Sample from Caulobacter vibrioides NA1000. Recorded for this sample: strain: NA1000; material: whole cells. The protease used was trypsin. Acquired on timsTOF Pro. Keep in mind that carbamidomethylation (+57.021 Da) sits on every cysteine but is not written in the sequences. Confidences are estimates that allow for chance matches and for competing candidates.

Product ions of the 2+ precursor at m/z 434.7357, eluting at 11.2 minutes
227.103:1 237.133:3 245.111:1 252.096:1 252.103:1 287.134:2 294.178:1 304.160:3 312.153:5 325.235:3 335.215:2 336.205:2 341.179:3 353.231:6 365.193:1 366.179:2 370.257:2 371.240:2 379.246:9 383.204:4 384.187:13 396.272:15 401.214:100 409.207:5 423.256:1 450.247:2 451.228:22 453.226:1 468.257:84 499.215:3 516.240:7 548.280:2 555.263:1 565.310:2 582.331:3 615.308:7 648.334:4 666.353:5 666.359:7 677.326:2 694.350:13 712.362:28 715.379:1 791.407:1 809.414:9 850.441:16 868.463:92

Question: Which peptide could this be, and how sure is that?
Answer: RPVDPER (99%)

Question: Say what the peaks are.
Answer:
  227.103 int PE
  237.133 b2-NH3
  287.134 y2-NH3
  304.160 y2
  312.153 int PVD
  325.235 a3
  335.215 b3-H2O
  336.205 b3-NH3
  353.231 b3
  383.204 y3-H2O
  384.187 y3-NH3
  401.214 y3
  409.207 int PVDP
  450.247 b4-H2O
  451.228 b4-NH3
  468.257 b4
  499.215 y4-NH3
  516.240 y4
  548.280 b5-NH3
  565.310 b5
  615.308 y5
  666.359 a6
  677.326 b6-NH3
  694.350 b6
  712.362 y6
  868.463 p

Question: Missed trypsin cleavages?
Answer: No, none.

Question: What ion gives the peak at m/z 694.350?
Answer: m/z 694.350 is labelled b6, which refers to the first 6 residues (RPVDPE), charge 1+.

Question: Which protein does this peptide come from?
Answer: Transcriptional repressor NrdR (nrdR, B8H533), residues 77 to 83.

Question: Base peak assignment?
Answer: m/z 401.214 corresponds to y3, i.e. the last 3 residues (PER), charge 1+.